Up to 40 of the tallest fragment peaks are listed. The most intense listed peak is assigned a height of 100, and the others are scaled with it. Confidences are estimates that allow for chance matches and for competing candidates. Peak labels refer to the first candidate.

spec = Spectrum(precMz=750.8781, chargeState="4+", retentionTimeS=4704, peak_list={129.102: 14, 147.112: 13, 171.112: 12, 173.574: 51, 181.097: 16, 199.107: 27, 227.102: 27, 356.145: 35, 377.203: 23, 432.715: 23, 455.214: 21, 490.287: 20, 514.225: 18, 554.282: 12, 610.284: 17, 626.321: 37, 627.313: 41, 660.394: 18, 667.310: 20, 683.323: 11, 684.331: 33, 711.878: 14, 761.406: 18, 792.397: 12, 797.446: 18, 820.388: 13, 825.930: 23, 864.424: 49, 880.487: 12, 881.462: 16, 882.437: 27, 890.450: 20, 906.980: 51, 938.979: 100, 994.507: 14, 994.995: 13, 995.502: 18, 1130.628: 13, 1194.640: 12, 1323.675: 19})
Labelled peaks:
- y1, 147.112
- y3, 377.203
- y4, 490.287
- y6, 660.394
- y7, 797.446
- y10, 1194.640
- y11, 1323.675
- y12(2+), 711.878
- y13(2+), 761.406
- y14(2+), 825.930
- y15(2+), 890.450
- y16(2+), 938.979
- y16(3+), 626.321
- b5, 514.225
- b6, 627.313
- b7, 684.331
- b9, 882.437
- y1-H2O, 129.102
- y8-CH4SO, 880.487
- y10-CH4SO, 1130.628
- y16-CH4SO(2+), 906.980
- y17-H2O(2+), 994.507
- y17-NH3(2+), 994.995
- b6-NH3, 610.284
- b7-NH3, 667.310
- b9-H2O, 864.424
- int(LG), 171.112
- int(PT-H2O), 181.097
- int(PT), 199.107
- int(EP), 227.102
- int(EPE), 356.145
- int(PEEV), 455.214
- int(PEEVV), 554.282
- int(PEEVVE), 683.323
- y17-NH3(2+) 13C, 995.502
Proposed peptides:
  NPSTNLGPTLEPEEVVEHLM(ox)HGILTEK (95%)
Modified residues: oxidation on M20; Elemental formula: C130H210N34O45S; Calculated mass: 2999.4910 Da; Explained intensity: 88%; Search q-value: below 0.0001; Source protein: Estradiol 17-beta-dehydrogenase 11 (Hsd17b11, Q9EQ06)

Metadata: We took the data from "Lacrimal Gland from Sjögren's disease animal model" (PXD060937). Organism: Mus musculus. The study compares the lacrimal gland proteome of a mouse model of Sjögren's disease and aqueous-deficient dry eye with wild-type control mice. Lacrimal glands from 38-week-old male NOD-derived NOR/LtJ mice and age- and sex-matched BALB/c controls were analysed by label-free quantitative proteomics. The sample: material: lacrimal gland; strain: BALB/c; health: healthy control; time: 38 weeks of age; extract: urea lysate, S-Trap tryptic digest. Proteins were subjected to digestion with trypsin. The mass spectrometer used was Orbitrap Fusion ETD, with HCD as the fragmentation method.